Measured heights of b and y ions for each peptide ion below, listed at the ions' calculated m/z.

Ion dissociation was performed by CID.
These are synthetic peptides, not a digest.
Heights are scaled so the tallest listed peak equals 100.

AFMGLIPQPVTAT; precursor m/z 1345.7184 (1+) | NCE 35
m/z=488.271; height=10; ion=y5
m/z=520.259; height=3; ion=b5
m/z=633.343; height=7; ion=b6
m/z=713.383; height=100; ion=y7
m/z=826.467; height=6; ion=y8
m/z=858.454; height=11; ion=b8
m/z=955.507; height=1; ion=b9
m/z=996.572; height=2; ion=y10
m/z=1054.575; height=24; ion=b10
m/z=1127.613; height=5; ion=y11
m/z=1155.623; height=7; ion=b11
m/z=1226.660; height=36; ion=b12

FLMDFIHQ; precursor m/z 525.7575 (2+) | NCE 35
m/z=261.160; height=35; ion=b2
m/z=284.135; height=9; ion=y2
m/z=392.200; height=7; ion=b3
m/z=395.681; height=6; ion=y6++
m/z=397.219; height=8; ion=y3
m/z=452.223; height=3; ion=y7++
m/z=507.227; height=23; ion=b4
m/z=544.288; height=8; ion=y4
m/z=654.296; height=3; ion=b5
m/z=659.315; height=23; ion=y5
m/z=767.380; height=6; ion=b6
m/z=790.355; height=100; ion=y6
m/z=903.439; height=3; ion=y7
m/z=904.439; height=5; ion=b7

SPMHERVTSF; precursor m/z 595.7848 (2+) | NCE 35
m/z=253.118; height=7; ion=y2
m/z=291.621; height=4; ion=b5++
m/z=305.171; height=11; ion=y5++
m/z=316.133; height=4; ion=b3
m/z=354.166; height=2; ion=y3
m/z=369.693; height=5; ion=y6++
m/z=419.205; height=11; ion=b7++
m/z=438.222; height=28; ion=y7++
m/z=453.234; height=9; ion=y4
m/z=469.729; height=26; ion=b8++
m/z=503.742; height=88; ion=y8++
m/z=513.245; height=100; ion=b9++
m/z=552.269; height=33; ion=y9++
m/z=582.234; height=12; ion=b5
m/z=609.336; height=11; ion=y5
m/z=738.335; height=32; ion=b6
m/z=837.404; height=11; ion=b7
m/z=875.437; height=28; ion=y7
m/z=938.451; height=11; ion=b8
m/z=1006.477; height=7; ion=y8
m/z=1025.483; height=4; ion=b9

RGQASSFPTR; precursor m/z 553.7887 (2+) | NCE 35
m/z=175.119; height=16; ion=y1
m/z=373.219; height=13; ion=y3
m/z=466.733; height=3; ion=b9++
m/z=500.258; height=10; ion=b5
m/z=520.288; height=13; ion=y4
m/z=587.290; height=13; ion=b6
m/z=607.320; height=6; ion=y5
m/z=694.352; height=10; ion=y6
m/z=734.358; height=100; ion=b7
m/z=765.389; height=13; ion=y7
m/z=893.448; height=10; ion=y8
m/z=932.458; height=45; ion=b9
m/z=950.469; height=42; ion=y9

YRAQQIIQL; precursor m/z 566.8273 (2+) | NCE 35
m/z=260.160; height=16; ion=y2
m/z=320.172; height=2; ion=b2
m/z=373.245; height=10; ion=y3
m/z=380.709; height=3; ion=b6++
m/z=391.209; height=1; ion=b3
m/z=437.251; height=18; ion=b7++
m/z=486.329; height=6; ion=y4
m/z=501.280; height=100; ion=b8++
m/z=519.267; height=4; ion=b4
m/z=614.387; height=2; ion=y5
m/z=647.326; height=7; ion=b5
m/z=742.446; height=1; ion=y6
m/z=760.410; height=19; ion=b6
m/z=813.483; height=1; ion=y7
m/z=873.494; height=48; ion=b7
m/z=1001.553; height=3; ion=b8

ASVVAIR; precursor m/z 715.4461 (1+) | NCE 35
m/z=258.145; height=38; ion=b3
m/z=288.203; height=38; ion=y2
m/z=357.213; height=81; ion=b4
m/z=359.240; height=44; ion=y3
m/z=428.250; height=100; ion=b5
m/z=458.309; height=56; ion=y4
m/z=541.334; height=38; ion=b6
m/z=557.377; height=38; ion=y5
m/z=644.409; height=25; ion=y6

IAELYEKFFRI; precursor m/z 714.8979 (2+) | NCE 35
m/z=288.203; height=3; ion=y2
m/z=314.171; height=12; ion=b3
m/z=427.255; height=4; ion=b4
m/z=435.271; height=11; ion=y3
m/z=501.774; height=8; ion=y7++
m/z=558.316; height=17; ion=y8++
m/z=571.300; height=4; ion=b9++
m/z=582.340; height=33; ion=y4
m/z=590.318; height=3; ion=b5
m/z=622.837; height=34; ion=y9++
m/z=649.351; height=40; ion=b10++
m/z=658.356; height=100; ion=y10++
m/z=710.435; height=3; ion=y5
m/z=719.361; height=2; ion=b6
m/z=839.477; height=33; ion=y6
m/z=847.456; height=3; ion=b7
m/z=994.524; height=6; ion=b8
m/z=1002.541; height=47; ion=y7
m/z=1115.625; height=13; ion=y8
m/z=1141.593; height=4; ion=b9
m/z=1244.667; height=8; ion=y9
m/z=1315.704; height=1; ion=y10

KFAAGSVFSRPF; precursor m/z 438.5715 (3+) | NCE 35
m/z=166.086; height=2; ion=y1
m/z=253.640; height=2; ion=y4++
m/z=263.139; height=7; ion=y2
m/z=281.653; height=4; ion=b6++
m/z=327.174; height=100; ion=y5++
m/z=331.187; height=32; ion=b7++
m/z=347.208; height=2; ion=b3
m/z=376.708; height=6; ion=y6++
m/z=404.721; height=22; ion=b8++
m/z=418.245; height=1; ion=b4
m/z=419.240; height=11; ion=y3
m/z=420.224; height=6; ion=y7++
m/z=448.237; height=3; ion=b9++
m/z=475.266; height=2; ion=b5
m/z=506.272; height=42; ion=y4
m/z=526.288; height=14; ion=b10++
m/z=562.298; height=25; ion=b6
m/z=574.814; height=3; ion=b11++
m/z=593.306; height=1; ion=y11++
m/z=653.341; height=72; ion=y5
m/z=661.367; height=51; ion=b7

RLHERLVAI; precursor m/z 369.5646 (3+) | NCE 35
m/z=132.102; height=6; ion=y1
m/z=203.139; height=5; ion=y2
m/z=204.129; height=2; ion=b3++
m/z=268.651; height=1; ion=b4++
m/z=302.207; height=6; ion=y3
m/z=346.701; height=2; ion=b5++
m/z=403.243; height=3; ion=b6++
m/z=419.251; height=1; ion=y7++
m/z=452.777; height=36; ion=b7++
m/z=488.296; height=100; ion=b8++

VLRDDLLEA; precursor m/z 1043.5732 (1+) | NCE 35
m/z=369.261; height=7; ion=b3
m/z=484.288; height=21; ion=b4
m/z=599.315; height=100; ion=b5
m/z=712.399; height=18; ion=b6
m/z=825.483; height=27; ion=b7
m/z=831.421; height=7; ion=y7
m/z=944.505; height=4; ion=y8
m/z=954.525; height=95; ion=b8

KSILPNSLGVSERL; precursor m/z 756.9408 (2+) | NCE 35
m/z=329.218; height=3; ion=b3
m/z=442.302; height=11; ion=b4
m/z=504.278; height=6; ion=y4
m/z=536.293; height=7; ion=y10++
m/z=539.355; height=2; ion=b5
m/z=592.835; height=4; ion=y11++
m/z=603.346; height=2; ion=y5
m/z=613.343; height=1; ion=b12++
m/z=649.377; height=3; ion=y12++
m/z=653.398; height=2; ion=b6
m/z=660.367; height=11; ion=y6
m/z=691.394; height=9; ion=b13++
m/z=692.893; height=6; ion=y13++
m/z=740.430; height=4; ion=b7
m/z=773.452; height=3; ion=y7
m/z=853.514; height=5; ion=b8
m/z=860.484; height=6; ion=y8
m/z=910.536; height=2; ion=b9
m/z=974.527; height=4; ion=y9
m/z=1009.604; height=5; ion=b10
m/z=1071.579; height=100; ion=y10
m/z=1096.636; height=1; ion=b11
m/z=1184.663; height=11; ion=y11
m/z=1225.679; height=2; ion=b12
m/z=1297.747; height=6; ion=y12
m/z=1384.779; height=9; ion=y13

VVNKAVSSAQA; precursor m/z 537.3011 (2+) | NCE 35
m/z=199.144; height=6; ion=b2
m/z=218.114; height=6; ion=y2
m/z=289.151; height=4; ion=y3
m/z=313.187; height=2; ion=b3
m/z=376.183; height=9; ion=y4
m/z=428.748; height=5; ion=b9++
m/z=438.233; height=3; ion=y9++
m/z=441.282; height=5; ion=b4
m/z=463.215; height=52; ion=y5
m/z=487.767; height=3; ion=y10++
m/z=492.777; height=100; ion=b10++
m/z=512.319; height=6; ion=b5
m/z=562.283; height=5; ion=y6
m/z=611.388; height=93; ion=b6
m/z=633.320; height=4; ion=y7
m/z=698.420; height=20; ion=b7
m/z=761.415; height=2; ion=y8
m/z=785.452; height=9; ion=b8
m/z=856.489; height=19; ion=b9
m/z=875.458; height=19; ion=y9

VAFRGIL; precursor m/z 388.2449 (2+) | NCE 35
m/z=132.102; height=17; ion=y1
m/z=171.113; height=31; ion=b2
m/z=245.186; height=1; ion=y2
m/z=302.207; height=3; ion=y3
m/z=303.192; height=3; ion=y5++
m/z=318.181; height=12; ion=b3
m/z=322.698; height=16; ion=b6++
m/z=338.711; height=3; ion=y6++
m/z=458.309; height=29; ion=y4
m/z=474.282; height=6; ion=b4
m/z=531.304; height=2; ion=b5
m/z=605.377; height=100; ion=y5
m/z=644.388; height=54; ion=b6
m/z=676.414; height=20; ion=y6